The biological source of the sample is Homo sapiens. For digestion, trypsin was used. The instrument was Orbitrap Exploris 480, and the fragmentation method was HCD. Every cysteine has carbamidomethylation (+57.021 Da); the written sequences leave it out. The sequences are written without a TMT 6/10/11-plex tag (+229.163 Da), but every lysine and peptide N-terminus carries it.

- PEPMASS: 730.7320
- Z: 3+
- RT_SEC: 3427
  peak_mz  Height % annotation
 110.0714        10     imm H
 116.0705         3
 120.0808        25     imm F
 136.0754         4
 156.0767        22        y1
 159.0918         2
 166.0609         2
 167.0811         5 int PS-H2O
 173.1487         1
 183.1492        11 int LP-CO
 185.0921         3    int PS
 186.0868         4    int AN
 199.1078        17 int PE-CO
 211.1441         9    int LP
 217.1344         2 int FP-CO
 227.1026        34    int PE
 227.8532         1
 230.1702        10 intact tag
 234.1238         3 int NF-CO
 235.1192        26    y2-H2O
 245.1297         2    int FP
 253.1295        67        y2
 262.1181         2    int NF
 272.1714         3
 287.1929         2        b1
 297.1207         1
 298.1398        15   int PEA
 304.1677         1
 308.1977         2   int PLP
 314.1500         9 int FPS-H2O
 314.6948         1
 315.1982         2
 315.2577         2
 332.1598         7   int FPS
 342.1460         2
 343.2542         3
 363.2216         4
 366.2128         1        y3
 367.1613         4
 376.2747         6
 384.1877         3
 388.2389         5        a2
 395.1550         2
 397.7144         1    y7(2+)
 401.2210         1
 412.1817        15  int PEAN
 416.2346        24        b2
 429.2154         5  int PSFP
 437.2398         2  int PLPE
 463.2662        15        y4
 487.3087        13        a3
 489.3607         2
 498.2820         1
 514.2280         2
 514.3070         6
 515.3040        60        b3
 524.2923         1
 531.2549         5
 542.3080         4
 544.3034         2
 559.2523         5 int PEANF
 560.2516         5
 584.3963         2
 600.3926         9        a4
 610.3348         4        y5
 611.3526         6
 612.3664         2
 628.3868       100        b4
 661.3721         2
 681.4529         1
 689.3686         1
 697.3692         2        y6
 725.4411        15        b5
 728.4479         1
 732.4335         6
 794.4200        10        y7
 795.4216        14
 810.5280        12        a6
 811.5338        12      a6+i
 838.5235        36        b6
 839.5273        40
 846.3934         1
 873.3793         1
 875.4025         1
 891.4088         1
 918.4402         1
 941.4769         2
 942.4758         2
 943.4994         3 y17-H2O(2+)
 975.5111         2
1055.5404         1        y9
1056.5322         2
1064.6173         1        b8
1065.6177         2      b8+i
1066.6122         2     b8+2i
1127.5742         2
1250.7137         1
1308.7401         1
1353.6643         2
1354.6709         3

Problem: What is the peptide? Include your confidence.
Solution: GEVLPLPEANFPSFPLPH, high

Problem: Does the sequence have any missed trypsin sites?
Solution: No.